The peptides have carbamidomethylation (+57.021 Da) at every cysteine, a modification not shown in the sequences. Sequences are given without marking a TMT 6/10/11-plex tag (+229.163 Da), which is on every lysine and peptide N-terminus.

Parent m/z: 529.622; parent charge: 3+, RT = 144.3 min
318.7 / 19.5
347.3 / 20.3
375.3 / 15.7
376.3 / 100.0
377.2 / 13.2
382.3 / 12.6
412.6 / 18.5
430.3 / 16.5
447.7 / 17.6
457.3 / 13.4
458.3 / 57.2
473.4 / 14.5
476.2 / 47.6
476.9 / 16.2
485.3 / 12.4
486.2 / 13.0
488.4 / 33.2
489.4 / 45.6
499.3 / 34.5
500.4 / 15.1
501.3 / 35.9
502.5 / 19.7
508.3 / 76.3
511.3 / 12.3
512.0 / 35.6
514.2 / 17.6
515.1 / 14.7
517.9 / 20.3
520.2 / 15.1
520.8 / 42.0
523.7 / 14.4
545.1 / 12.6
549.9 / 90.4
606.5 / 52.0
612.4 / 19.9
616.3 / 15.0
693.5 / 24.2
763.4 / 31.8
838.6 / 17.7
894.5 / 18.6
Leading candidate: M[+15.9949]PAAFMGM[+15.9949]LK
Est. probability: 99%
Modifications: oxidation on M1 and oxidation on M8; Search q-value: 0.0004
Explained peaks:
y1 376.3
y2 489.4
y3²⁺ 318.7
y4 693.5
y4²⁺ 347.3
y5²⁺ 412.6
y6²⁺ 486.2
b4 616.3
b5 763.4
b5²⁺ 382.3
b6 894.5
b6²⁺ 447.7
b7²⁺ 476.2
b8²⁺ 549.9
b9²⁺ 606.5
p-H2O³⁺ 523.7

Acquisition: The biological source of the sample is Mus musculus. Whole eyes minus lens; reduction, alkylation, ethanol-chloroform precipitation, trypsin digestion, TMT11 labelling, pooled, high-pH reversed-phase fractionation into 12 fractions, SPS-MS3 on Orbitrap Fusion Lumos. Protease: trypsin. The instrument was Orbitrap Fusion Lumos, and the fragmentation method was CID. Low-resolution MS/MS; allow 0.5 m/z on fragment masses.